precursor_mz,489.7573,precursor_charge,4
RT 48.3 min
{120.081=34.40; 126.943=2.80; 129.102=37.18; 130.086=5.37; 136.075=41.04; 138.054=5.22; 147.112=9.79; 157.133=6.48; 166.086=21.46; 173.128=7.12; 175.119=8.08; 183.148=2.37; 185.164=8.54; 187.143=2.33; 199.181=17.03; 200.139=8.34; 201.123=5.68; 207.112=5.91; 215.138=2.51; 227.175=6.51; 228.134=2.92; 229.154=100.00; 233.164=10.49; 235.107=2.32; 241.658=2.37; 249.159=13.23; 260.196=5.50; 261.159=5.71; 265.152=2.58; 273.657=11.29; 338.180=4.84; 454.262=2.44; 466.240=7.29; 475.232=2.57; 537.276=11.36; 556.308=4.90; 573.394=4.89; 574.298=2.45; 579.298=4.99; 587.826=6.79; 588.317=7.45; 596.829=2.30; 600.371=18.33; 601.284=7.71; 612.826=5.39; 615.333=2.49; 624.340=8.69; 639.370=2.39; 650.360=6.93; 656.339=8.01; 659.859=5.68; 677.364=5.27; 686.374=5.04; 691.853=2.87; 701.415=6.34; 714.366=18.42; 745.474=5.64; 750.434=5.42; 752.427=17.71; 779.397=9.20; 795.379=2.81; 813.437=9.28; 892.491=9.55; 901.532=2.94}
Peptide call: AM(ox)KQVAGSM(ox)KLELAQYR (firm, 99%)
Modified residues: oxidation on M2 and oxidation on M9 | Theoretical neutral mass: 1954.9969 Da | Cleavages seen: 10 of 16 | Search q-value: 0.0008
What each peak is:
| m/z | ion |
|---|---|
| 136.08 | imm Y |
| 537.28 | y(4) |
| 892.49 | y(7) |
| 779.40 | y(6) |
| 624.34 | y(11)-CH4SO++ |
| 175.12 | y(1) |
| 656.34 | y(11)++ |
| 466.24 | y(3) |
| 650.36 | y(5) |
| 659.86 | y(12)-CH4SO++ |
| 338.18 | y(2) |
| 691.85 | y(12)++ |
| 475.23 | b(4) |
| 574.30 | b(5) |

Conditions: Species of origin: Stylophora pistillata. Sample conditions: material: whole body tissue; treatment: seawater pCO2 ~940 ppm; time: 62 days; medium: seawater at 28 C; method: Q Exactive HF, label-free. Protease: trypsin. For these spectra the fragmentation method was HCD.